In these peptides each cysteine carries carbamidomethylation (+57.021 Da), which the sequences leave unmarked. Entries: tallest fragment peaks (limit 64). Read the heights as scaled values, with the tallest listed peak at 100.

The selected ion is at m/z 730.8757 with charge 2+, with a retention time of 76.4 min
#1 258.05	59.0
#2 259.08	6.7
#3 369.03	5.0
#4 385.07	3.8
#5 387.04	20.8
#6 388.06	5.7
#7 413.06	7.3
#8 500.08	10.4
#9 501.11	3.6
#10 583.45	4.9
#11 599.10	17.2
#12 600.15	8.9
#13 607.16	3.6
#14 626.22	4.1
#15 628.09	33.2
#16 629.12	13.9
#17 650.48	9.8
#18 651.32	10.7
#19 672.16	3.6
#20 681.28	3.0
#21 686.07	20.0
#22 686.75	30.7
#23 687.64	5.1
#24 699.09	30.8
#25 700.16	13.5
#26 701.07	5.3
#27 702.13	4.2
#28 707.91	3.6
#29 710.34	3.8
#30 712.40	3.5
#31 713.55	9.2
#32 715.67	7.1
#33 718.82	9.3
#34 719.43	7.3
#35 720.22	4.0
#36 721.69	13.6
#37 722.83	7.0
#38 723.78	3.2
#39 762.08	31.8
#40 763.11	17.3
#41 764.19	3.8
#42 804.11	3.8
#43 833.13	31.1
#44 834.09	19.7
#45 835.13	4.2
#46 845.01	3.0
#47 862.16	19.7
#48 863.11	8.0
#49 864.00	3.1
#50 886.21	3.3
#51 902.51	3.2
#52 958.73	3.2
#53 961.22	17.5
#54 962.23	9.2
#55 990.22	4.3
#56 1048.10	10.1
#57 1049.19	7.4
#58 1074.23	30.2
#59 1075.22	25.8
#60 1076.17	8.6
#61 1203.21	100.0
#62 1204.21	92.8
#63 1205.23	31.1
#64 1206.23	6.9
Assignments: {"y3": 258.05, "y4": 387.04, "y5": 500.08, "y6": 628.09, "y7": 699.09, "y8": 862.16, "y9": 1048.10, "b4": 413.06, "b5": 599.10, "b6": 762.08, "b7": 833.13, "b8": 961.22, "b9": 1074.23, "b10": 1203.21, "y4-H2O": 369.03, "a4": 385.07, "p-H2O 2+": 721.69, "y4 M+1": 388.06, "y5 M+1": 501.11, "b5 M+1": 600.15, "y6 M+1": 629.12, "y7 M+1": 700.16, "b6 M+1": 763.11, "b7 M+1": 834.09, "y8 M+1": 863.11, "b8 M+1": 962.23, "y9 M+1": 1049.19, "b9 M+1": 1075.22, "b10 M+1": 1204.21}
Putative peptide: IEGIWYAQLEPAA
Match confidence: near certain
Formula: C69H101N15O20
Theoretical neutral mass: 1459.7347 Da
Precursor mass error: +1.4 ppm
Intensity explained: 73%
Measured neutral mass: 1459.737 Da
Order not fixed by the main ion series: I1-I4, P11-A13

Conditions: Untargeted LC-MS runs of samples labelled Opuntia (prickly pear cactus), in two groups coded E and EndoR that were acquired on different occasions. The digestion used trypsin. Fragmentation: CID. Low-resolution MS/MS; allow 0.5 m/z on fragment masses.